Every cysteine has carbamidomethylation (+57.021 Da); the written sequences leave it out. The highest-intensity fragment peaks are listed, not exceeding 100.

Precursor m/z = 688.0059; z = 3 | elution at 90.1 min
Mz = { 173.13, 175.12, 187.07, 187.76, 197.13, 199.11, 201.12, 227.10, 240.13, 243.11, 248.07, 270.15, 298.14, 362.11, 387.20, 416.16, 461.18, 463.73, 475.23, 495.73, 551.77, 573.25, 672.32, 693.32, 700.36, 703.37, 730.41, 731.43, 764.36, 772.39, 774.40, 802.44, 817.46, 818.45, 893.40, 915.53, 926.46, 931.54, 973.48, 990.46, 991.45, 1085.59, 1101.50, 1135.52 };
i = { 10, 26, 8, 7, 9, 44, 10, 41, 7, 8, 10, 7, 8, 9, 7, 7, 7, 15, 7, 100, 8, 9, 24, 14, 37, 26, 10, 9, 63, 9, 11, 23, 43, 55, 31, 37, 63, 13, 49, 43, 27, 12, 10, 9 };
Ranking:
1. LSSIKEEEGVPEAEEM(+15.99)IR (strong, 90%)
Mods: oxidation on M16
Formula: C86H144N22O34S
Mass error: +1.1 ppm
Intensity explained: 48%
Backbone bonds with an ion: 7 of 17
Source protein: Probable dna-binding stress protein (PA0962, Q9I4Z7)
Observed mass: 2060.996 Da
Order not shown by the fragments: L1-S2, S3-G9, E14-I17
Matched peaks:
- a2, 173.13
- y1, 175.12
- b2, 201.12
- b3-H2O, 270.15
- PEA internal, 298.14
- y8-CH4SO^2, 463.73
- y8^2, 495.73
- y5, 693.32
- y6-CH4SO, 700.36
- y6, 764.36
- y7, 893.40
- y8-CH4SO, 926.46
- b9, 973.48
- y8, 990.46

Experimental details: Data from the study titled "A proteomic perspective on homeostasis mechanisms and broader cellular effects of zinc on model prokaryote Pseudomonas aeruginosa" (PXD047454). Sample: Pseudomonas aeruginosa PAO1. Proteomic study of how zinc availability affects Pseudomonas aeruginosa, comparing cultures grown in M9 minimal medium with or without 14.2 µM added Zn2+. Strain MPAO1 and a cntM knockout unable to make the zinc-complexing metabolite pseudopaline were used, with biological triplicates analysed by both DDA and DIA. enzyme=trypsin. Mass spectrometer used: Q Exactive.